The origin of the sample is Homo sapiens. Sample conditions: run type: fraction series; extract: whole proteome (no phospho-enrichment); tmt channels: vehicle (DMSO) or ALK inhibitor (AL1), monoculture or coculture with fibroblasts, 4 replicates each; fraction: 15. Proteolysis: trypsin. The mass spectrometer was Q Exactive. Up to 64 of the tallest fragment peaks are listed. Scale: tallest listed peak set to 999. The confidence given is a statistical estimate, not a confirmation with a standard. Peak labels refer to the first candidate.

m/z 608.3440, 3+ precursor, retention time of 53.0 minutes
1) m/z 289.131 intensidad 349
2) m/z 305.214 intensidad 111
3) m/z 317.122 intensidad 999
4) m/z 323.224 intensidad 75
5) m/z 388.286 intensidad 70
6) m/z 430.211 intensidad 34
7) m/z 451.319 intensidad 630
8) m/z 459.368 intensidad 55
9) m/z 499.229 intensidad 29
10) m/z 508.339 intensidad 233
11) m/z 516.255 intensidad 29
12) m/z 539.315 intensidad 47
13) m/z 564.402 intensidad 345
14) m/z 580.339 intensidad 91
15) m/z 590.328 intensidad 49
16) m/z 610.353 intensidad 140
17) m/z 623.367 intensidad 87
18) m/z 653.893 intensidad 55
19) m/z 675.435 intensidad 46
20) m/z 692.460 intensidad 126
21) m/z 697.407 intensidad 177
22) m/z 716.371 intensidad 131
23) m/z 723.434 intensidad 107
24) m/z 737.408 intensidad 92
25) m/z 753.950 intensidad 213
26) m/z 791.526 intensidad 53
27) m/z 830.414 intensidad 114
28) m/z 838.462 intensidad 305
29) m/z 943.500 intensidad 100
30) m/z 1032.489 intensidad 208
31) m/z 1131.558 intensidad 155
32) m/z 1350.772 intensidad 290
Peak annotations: a3+ (289.131), intact tag (305.214), b4+ (430.211), y1+ (451.319), b5-H2O+ (499.229), int PRFD (516.255), y2+ (564.402), y8++ (653.893), y3-NH3+ (675.435), y3+ (692.460), y9++ (697.407), y10++ (753.950), y4+ (791.526), b9+ (1032.489), b10+ (1131.558)
Interpretation: C(+57.02)GVISPRFDVQLK(+304.21)
Conf.: 0.99
Also possible: n/a
Mods: carbamidomethylation on C1 and a TMTpro tag on K13 | Molecular formula: C75[13C]7H136N20[15N]2O22S | Theoretical neutral mass: 1822.0096 Da | Intensity explained: 46% | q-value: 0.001 | Species: Homo sapiens